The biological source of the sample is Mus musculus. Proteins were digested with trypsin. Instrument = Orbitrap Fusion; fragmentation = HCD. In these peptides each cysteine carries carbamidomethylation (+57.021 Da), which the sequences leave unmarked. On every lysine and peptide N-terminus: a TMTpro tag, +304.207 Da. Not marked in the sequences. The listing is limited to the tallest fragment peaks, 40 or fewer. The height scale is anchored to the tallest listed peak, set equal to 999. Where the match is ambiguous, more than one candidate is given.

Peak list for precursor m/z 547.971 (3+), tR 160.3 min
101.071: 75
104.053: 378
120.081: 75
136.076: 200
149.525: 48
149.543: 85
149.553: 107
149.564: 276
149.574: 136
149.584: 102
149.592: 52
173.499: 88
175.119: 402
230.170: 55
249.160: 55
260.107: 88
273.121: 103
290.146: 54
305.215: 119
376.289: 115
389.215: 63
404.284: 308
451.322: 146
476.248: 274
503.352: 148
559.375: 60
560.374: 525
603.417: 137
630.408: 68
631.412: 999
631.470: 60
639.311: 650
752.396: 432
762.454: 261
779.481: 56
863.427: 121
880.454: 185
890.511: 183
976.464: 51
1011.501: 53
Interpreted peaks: 175.119 y1 +R, 290.146 y2 +D, 389.215 y3 +V, 476.248 y4 +S, 639.311 y5 +Y, 752.396 y6 +L, 880.454 y7 +Q, 1011.501 y8 +M, 404.284 b1 +V, 503.352 b2 +V, 560.374 b3 +G, 631.412 b4 +A, 762.454 b5 +M, 890.511 b6 +Q, 273.121 y2-17, 863.427 y7-17, 376.289 a1, 603.417 a4, 260.107 int. MQ, 101.071 Q immonium, 104.053 M immonium, 136.076 Y immonium, 305.215 intact tag
Sequence: VVGAMQLYSVDR
Probability correct: 99%
PTMs: only the fixed ones
Bonds covered: 11 of 11
Observed mass: 1640.891 Da
Stretches of unproven order: none